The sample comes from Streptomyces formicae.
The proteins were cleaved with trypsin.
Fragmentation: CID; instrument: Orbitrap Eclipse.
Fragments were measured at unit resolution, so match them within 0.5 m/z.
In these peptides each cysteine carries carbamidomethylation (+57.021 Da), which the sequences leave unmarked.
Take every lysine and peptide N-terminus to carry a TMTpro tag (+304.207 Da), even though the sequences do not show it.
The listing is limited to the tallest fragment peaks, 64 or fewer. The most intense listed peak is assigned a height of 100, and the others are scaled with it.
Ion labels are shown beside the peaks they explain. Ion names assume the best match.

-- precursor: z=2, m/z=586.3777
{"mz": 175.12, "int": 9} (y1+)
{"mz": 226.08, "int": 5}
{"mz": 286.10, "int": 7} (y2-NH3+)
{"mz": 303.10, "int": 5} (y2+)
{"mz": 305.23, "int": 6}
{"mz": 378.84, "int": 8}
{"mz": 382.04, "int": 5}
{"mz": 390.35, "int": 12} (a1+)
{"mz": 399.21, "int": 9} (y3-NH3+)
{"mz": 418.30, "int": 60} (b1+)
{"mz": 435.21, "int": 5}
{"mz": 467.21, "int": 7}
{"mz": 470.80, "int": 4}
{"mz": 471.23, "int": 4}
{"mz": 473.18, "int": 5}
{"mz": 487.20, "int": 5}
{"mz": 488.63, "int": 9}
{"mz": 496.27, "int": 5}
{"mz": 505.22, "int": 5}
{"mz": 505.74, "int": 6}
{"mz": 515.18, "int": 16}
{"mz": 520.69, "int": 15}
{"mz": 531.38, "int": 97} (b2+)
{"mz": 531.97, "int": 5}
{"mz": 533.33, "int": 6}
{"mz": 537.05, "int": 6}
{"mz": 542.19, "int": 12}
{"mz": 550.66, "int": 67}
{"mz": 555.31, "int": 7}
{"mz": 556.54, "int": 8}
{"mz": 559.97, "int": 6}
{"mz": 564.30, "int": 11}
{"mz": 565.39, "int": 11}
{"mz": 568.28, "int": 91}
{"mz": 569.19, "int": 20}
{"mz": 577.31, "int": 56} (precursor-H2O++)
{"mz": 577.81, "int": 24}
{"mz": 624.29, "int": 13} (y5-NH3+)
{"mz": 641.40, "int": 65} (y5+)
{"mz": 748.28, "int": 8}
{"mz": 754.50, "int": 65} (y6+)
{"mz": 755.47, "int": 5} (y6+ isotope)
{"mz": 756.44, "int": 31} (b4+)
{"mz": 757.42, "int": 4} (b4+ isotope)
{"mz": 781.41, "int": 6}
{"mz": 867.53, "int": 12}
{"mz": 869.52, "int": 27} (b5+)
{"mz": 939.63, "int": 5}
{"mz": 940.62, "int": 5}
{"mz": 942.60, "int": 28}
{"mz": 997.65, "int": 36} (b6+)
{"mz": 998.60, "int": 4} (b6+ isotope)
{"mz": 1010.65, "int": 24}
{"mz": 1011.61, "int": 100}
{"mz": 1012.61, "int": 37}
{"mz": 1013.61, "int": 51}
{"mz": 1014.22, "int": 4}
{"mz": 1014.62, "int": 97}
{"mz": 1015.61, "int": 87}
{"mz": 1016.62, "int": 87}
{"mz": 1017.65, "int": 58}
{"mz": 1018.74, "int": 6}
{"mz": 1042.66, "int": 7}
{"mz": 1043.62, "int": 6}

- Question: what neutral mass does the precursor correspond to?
  (m/z − 1.00728) × 2 = 1170.741 Da.

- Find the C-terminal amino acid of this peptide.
  It is arginine (R).

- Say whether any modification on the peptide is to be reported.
  No, none.

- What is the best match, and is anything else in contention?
  LLPQLQR (near certain)

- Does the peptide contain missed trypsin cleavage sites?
  None.

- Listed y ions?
  y1, y2, y5 and y6.

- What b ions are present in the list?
  b1, b2, b4, b5 and b6.

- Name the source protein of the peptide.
  Multifunctional oxoglutarate decarboxylase/oxoglutarate dehydrogenase thiamine pyrophosphate-binding subunit/dihydrolipoyllysine-residue succinyltransferase subunit (J4032_06885, A0ABY3WLB5), residues 913 to 919; it is shared, with other genes numbering 1.